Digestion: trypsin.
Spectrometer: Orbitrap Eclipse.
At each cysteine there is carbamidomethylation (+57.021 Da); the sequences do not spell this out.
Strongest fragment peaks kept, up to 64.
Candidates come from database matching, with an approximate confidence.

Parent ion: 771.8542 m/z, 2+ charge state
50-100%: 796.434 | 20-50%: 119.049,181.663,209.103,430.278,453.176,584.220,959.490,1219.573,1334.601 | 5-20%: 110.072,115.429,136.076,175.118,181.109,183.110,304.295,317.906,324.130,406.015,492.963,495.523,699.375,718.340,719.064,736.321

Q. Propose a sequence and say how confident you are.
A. AHDEMYPGPDGVVR 99%

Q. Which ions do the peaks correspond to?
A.
  110.07 immonium H
  136.08 immonium Y
  175.12 y1
  181.11 a2
  209.10 b2
  324.13 b3
  430.28 y4
  453.18 b4
  584.22 b5
  699.38 y7
  736.32 y13++
  796.43 y8
  959.49 y9
  1219.57 y11
  1334.60 y12